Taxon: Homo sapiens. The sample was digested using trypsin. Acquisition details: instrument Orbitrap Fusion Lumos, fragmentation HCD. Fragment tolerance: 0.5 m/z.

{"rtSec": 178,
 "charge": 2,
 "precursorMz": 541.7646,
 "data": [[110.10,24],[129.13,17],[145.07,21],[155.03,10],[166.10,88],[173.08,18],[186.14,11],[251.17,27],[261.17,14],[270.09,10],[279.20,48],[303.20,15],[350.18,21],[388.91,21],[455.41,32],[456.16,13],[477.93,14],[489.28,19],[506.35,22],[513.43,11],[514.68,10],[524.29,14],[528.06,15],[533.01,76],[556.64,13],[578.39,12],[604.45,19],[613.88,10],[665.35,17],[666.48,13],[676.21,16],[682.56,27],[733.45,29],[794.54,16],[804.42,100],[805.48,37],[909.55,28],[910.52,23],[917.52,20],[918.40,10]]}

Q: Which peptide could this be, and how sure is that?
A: (+27.99)-HIAEDADRK
How sure: 0.90
Not ruled out: none in contention

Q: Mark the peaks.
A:
804.42 → y7
166.10 → b1
533.01 → p-H2O(2+)
279.20 → b2
805.48 → y7+i
733.45 → y6
251.17 → a2
110.10 → immonium H
350.18 → b3
917.52 → y8
604.45 → y5
489.28 → y4
129.13 → y1-H2O
665.35 → b6
303.20 → y2
261.17 → b2-H2O

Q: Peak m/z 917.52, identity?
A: At m/z 917.52 the ion is y8, which denotes the last 8 residues (IAEDADRK), charge 1+.

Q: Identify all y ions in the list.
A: y2, y4, y5, y6, y7 and y8.

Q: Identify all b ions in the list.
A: b1, b2, b3 and b6.